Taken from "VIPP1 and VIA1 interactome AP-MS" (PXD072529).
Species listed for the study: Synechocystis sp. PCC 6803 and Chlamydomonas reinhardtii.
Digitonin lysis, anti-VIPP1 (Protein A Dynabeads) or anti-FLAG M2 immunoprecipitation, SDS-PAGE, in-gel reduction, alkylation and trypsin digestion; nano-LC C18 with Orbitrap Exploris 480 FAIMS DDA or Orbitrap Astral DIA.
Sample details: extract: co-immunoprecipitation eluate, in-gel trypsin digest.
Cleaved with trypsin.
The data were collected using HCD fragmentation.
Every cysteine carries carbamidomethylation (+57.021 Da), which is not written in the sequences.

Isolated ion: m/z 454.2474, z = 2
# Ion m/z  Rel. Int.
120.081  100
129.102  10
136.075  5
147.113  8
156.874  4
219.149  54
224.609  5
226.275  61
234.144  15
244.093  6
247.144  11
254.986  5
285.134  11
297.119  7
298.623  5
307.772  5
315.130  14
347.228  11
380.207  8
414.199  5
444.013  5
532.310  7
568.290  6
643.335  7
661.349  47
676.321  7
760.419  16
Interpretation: FVENALSK
Conf.: near certain
Other candidates: n/a
Theoretical neutral mass: 906.4811 Da; Explained intensity: 72%; Bond coverage: 6 of 7; Protein match: FAD-binding domain-containing protein (CHLRE_16g690431v5, A8JAG1); Location: 4-11; Species: Chlamydomonas reinhardtii; Order not fixed by the main ion series: N4-A5
Annotated peaks:
120.08,imm F
219.15,a2
661.35,y6
760.42,y7
234.14,y2
315.13,int. ENA
347.23,y3
247.14,b2
129.10,y1-18
147.11,y1
297.12,int. ENA-18
532.31,y5
643.34,y6-18
244.09,int. EN
414.20,int. VENA